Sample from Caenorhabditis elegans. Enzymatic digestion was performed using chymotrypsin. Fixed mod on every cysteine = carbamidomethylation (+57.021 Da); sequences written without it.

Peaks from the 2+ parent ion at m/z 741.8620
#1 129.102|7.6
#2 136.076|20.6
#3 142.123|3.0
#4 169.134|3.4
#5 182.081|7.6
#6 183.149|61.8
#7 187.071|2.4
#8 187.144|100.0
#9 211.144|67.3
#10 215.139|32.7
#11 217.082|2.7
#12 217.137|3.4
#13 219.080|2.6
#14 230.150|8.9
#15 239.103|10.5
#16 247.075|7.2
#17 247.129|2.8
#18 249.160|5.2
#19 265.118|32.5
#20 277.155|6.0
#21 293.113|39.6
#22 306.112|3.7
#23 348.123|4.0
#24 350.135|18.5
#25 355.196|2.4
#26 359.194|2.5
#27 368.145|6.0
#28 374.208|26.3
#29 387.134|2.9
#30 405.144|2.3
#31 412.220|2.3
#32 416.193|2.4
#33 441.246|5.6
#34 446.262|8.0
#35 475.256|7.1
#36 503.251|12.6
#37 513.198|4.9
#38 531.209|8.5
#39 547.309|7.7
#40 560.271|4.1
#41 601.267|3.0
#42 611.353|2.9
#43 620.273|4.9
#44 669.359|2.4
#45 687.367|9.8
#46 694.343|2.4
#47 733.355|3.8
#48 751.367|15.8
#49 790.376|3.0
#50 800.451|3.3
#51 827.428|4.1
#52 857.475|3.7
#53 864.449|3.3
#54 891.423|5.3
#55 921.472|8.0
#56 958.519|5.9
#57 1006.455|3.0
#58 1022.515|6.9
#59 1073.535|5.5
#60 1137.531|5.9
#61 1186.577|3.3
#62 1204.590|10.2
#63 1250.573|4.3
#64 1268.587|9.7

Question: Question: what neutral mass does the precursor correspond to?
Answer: Take the m/z, subtract 1.00728, multiply what remains by 2, and you get 1481.709 Da.

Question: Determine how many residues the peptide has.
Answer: Residue count: 14.

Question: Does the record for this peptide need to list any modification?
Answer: Yes. On the peptide: oxidation on M9.

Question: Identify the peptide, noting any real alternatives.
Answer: TIMDTGIGM[+15.9949]TKADL
Posterior probability: 0.99
Lower-ranked matches: none found

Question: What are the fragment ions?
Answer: 187.144 (a2), 215.139 (b2), 247.129 (y2), 306.112 (internal GM[+15.9949]T), 348.123 (internal MDT), 405.144 (internal MDTG), 446.262 (y4), 503.251 (y10-NH3++), 547.309 (y5), 560.271 (y11-H2O++), 601.267 (b6-H2O), 687.367 (y7-CH4SO), 694.343 (y6), 733.355 (precursor-NH3++), 751.367 (y7), 800.451 (y8-CH4SO), 857.475 (y9-CH4SO), 864.449 (y8), 921.472 (y9), 958.519 (y10-CH4SO), 1022.515 (y10), 1204.590 (y12-CH4SO), 1250.573 (y12-H2O), 1268.587 (y12)

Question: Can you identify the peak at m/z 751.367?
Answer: The ion y7 accounts for m/z 751.367: the last 7 residues (GMTKADL), charge 1+.

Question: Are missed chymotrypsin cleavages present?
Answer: Missed sites: 0.

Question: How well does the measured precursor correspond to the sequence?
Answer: Theoretical m/z 741.8626; mass error -0.8 ppm.

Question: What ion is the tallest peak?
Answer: The ion a2 gives the peak at m/z 187.144; it corresponds to the first 2 residues (TI), charge 1+, minus CO.